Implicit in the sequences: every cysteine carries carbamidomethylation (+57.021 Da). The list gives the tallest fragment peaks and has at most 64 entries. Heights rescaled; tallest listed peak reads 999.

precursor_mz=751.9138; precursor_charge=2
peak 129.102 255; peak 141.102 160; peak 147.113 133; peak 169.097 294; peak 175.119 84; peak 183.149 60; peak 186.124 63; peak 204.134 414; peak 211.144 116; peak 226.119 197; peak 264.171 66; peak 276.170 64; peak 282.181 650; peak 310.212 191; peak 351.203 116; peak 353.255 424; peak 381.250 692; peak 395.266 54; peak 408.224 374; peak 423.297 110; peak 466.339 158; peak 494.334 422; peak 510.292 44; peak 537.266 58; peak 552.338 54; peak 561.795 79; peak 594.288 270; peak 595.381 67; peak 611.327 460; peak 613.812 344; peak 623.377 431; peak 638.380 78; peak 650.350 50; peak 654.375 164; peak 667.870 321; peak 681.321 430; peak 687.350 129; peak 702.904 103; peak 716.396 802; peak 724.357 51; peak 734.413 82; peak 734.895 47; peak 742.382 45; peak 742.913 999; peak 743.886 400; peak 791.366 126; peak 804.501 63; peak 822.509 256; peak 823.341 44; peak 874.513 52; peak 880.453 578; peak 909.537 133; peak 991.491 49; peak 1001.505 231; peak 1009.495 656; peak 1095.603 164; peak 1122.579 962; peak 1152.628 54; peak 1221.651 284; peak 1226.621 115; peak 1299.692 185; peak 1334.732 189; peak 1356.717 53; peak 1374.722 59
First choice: APLVLEKASGEGFGK
Confidence in the match: 0.99
Other candidates: -
Modifications: none
Chemical formula: C68H111N17O21
Theoretical neutral mass: 1501.8140 Da
Share of listed intensity explained: 83%
Bonds covered: 13 of 14
Observed mass: 1501.813 Da
Stretches of unproven order: K7-A8
Identified fragments:
peak 129.102 255 "y1-H2O"; peak 141.102 160 "a2"; peak 147.113 133 "y1"; peak 169.097 294 "b2"; peak 175.119 84 "none"; peak 183.149 60 "internal PL-CO"; peak 186.124 63 "y2-H2O"; peak 204.134 414 "y2"; peak 211.144 116 "internal PL"; peak 226.119 197 "none"; peak 264.171 66 "b3-H2O"; peak 276.170 64 "none"; peak 282.181 650 "b3"; peak 310.212 191 "internal PLV"; peak 351.203 116 "y3"; peak 353.255 424 "a4"; peak 381.250 692 "b4"; peak 395.266 54 "none"; peak 408.224 374 "y4"; peak 423.297 110 "internal PLVL"; peak 466.339 158 "a5"; peak 494.334 422 "b5"; peak 510.292 44 "none"; peak 537.266 58 "y5"; peak 552.338 54 "internal PLVLE"; peak 561.795 79 "y11²⁺"; peak 594.288 270 "y6"; peak 595.381 67 "a6"; peak 611.327 460 "y12²⁺"; peak 613.812 344 "none"; peak 623.377 431 "b6"; peak 638.380 78 "none"; peak 650.350 50 "b13²⁺"; peak 654.375 164 "none"; peak 667.870 321 "y13²⁺"; peak 681.321 430 "y7"; peak 687.350 129 "none"; peak 702.904 103 "none"; peak 716.396 802 "y14²⁺"; peak 724.357 51 "none"; peak 734.413 82 "none"; peak 734.895 47 "none"; peak 742.382 45 "none"; peak 742.913 999 "prec-H2O²⁺"; peak 743.886 400 "none"; peak 791.366 126 "none"; peak 804.501 63 "b8-H2O"; peak 822.509 256 "b8"; peak 823.341 44 "none"; peak 874.513 52 "none"; peak 880.453 578 "y9"; peak 909.537 133 "b9"; peak 991.491 49 "y10-H2O"; peak 1001.505 231 "none"; peak 1009.495 656 "y10"; peak 1095.603 164 "b11"; peak 1122.579 962 "y11"; peak 1152.628 54 "b12"; peak 1221.651 284 "y12"; peak 1226.621 115 "none"; peak 1299.692 185 "b13"; peak 1334.732 189 "y13"; peak 1356.717 53 "b14"; peak 1374.722 59 "none"

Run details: Sample conditions: run type: standard. Dissociation method: HCD. The peptides are synthetic standards.